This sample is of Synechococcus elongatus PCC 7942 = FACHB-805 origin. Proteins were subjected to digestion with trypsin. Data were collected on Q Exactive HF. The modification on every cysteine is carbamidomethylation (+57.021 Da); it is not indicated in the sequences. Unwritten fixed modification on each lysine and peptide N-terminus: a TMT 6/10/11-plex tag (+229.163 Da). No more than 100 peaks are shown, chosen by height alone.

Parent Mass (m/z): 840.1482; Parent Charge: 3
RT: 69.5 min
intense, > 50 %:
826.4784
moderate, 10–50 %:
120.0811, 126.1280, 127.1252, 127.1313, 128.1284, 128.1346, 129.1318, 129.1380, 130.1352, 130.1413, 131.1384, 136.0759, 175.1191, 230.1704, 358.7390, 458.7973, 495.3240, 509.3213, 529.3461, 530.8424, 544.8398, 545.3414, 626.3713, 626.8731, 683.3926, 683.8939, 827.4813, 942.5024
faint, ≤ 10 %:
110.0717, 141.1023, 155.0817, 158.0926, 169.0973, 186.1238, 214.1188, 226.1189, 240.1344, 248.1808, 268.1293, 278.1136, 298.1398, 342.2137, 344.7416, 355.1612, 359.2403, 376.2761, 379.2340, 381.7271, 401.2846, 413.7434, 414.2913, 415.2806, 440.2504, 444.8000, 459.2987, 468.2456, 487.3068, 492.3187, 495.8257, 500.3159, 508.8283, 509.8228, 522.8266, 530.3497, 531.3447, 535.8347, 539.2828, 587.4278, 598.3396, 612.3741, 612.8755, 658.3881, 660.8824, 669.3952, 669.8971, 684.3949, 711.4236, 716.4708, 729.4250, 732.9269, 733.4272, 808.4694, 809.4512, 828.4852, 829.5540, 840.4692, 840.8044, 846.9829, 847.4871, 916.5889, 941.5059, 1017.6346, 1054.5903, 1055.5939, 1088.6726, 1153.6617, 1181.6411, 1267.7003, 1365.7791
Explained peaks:
175.1191	y1 +R
529.3461	y5
658.3881	y6 +E
729.4250	y7 +A
826.4784	y8 +P
413.7434	y8²⁺
941.5059	y9 +D
1054.5903	y10 +L
1153.6617	y11 +V
1267.7003	y12 +N
587.4278	b1 +K
716.4708	b2 +E
358.7390	b2²⁺
829.5540	b3 +I
415.2806	b3²⁺
916.5889	b4 +S
458.7973	b4²⁺
1017.6346	b5 +T
509.3213	b5²⁺
1088.6726	b6 +A
544.8398	b6²⁺
626.3713	b7²⁺ +Y
1365.7791	b8 +N
683.3926	b8²⁺
732.9269	b9²⁺ +V
846.9829	b11²⁺ +LD
158.0926	y1-NH3
342.2137	y3-NH3
808.4694	y8-H2O
809.4512	y8-NH3
500.3159	b5-H2O²⁺
535.8347	b6-H2O²⁺
141.1023	internal-PA-CO
169.0973	internal-PA
186.1238	internal-NV-CO
214.1188	internal-NV
278.1136	internal-YN
298.1398	internal-PAE
355.1612	internal-PAEG
468.2456	internal-PAEGI
539.2828	internal-PAEGIA
136.0759	imm Y
230.1704	tag ion
126.1280	tag reporter
127.1252	tag reporter
127.1313	tag reporter
128.1284	tag reporter
128.1346	tag reporter
129.1318	tag reporter
129.1380	tag reporter
130.1352	tag reporter
130.1413	tag reporter
131.1384	tag reporter
359.2403	b2²⁺ 13C
459.2987	b4²⁺ 13C
509.8228	b5²⁺ 13C
530.3497	y5 13C
545.3414	b6²⁺ 13C
626.8731	b7²⁺ 13C
683.8939	b8²⁺ 13C
684.3949	b8²⁺ 13C2
733.4272	b9²⁺ 13C
827.4813	y8 13C
828.4852	y8 13C2
847.4871	b11²⁺ 13C
1055.5939	y10 13C
Assignment: KEISTAYNVLDPAEGIALR
Conf.: very strong
PTMs: only the fixed ones
Calculated monoisotopic mass: 2517.4208 Da
Neutral mass: 2517.423 Da
Order not shown by the fragments: G15-L18